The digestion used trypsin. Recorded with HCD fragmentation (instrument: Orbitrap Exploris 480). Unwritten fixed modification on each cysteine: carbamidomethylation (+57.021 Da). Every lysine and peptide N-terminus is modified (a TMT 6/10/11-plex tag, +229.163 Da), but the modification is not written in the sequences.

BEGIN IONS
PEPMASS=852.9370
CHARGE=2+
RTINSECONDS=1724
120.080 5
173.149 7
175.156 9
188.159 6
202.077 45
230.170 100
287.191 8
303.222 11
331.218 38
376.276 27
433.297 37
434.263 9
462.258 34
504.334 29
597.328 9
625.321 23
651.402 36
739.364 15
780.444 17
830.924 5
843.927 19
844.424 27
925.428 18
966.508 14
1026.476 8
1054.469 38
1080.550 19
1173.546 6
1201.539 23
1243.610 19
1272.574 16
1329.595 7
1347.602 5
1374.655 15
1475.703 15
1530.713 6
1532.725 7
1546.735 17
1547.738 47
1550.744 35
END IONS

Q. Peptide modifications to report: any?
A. Nope.

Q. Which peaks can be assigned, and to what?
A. 376.276 is y1 | 433.297 is y2 | 504.334 is y3 | 651.402 is y4 | 780.444 is y5 | 966.508 is y7 | 1080.550 is y8 | 1243.610 is y9 | 1374.655 is y10 | 331.218 is b1 | 462.258 is b2 | 625.321 is b3 | 739.364 is b4 | 925.428 is b6 | 1054.469 is b7 | 1201.539 is b8 | 1272.574 is b9 | 1329.595 is b10 | 303.222 is a1 | 434.263 is a2 | 597.328 is a3 | 1026.476 is a7 | 1173.546 is a8 | 843.927 is prec-H2O^2 | 844.424 is prec-NH3^2 | 120.080 is Imm-F | 230.170 is whole tag

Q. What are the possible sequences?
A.
1. TMYNDAEFAGK, probability 0.99

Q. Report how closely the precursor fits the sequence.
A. 0.0 ppm, based on a calculated m/z of 852.9370.

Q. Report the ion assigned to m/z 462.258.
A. It is b2 at m/z 462.258: the first 2 residues (TM), charge 1+.